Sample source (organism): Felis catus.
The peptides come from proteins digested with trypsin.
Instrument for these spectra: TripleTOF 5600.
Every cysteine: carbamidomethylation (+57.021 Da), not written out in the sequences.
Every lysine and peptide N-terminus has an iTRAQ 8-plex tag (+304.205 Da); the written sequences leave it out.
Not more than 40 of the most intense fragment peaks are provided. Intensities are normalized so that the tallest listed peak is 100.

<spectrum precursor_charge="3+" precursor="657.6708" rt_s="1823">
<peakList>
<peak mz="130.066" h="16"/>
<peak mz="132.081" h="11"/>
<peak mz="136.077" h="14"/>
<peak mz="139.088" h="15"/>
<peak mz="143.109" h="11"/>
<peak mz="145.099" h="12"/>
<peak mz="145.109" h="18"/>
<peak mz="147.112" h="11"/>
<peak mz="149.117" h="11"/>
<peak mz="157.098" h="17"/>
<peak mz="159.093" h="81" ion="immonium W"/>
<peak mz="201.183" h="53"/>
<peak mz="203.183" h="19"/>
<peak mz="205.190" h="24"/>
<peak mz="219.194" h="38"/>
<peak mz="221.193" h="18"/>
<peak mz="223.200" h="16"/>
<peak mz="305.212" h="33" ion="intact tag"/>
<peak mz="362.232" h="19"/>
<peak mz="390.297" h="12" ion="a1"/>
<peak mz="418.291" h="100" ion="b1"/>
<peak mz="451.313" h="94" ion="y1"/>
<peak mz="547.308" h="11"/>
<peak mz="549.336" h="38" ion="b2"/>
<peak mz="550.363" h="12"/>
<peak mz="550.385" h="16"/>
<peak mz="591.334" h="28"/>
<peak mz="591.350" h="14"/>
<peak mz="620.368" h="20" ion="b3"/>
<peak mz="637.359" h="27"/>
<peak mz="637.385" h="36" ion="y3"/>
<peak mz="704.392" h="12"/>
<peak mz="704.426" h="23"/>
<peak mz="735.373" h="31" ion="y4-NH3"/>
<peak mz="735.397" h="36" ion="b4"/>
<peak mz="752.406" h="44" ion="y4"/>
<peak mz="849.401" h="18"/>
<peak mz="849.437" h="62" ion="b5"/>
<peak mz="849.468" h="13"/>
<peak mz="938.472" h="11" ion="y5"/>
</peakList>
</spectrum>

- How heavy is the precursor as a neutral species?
  Mass (neutral) 1969.991 Da, computed as (m/z − 1.00728) × 3.

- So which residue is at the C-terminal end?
  Lysine, written K.

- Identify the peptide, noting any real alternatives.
  IMADNPSWDGEK [0.99]

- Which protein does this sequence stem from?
  MPN domain-containing protein (PRPF8, A0ABI8AJX8), residues 2234 to 2245.

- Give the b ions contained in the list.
  b1, b2, b3, b4 and b5.

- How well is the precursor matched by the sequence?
  The expected m/z is 657.6749, making the error -6.2 ppm.

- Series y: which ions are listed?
  y1, y3, y4 and y5.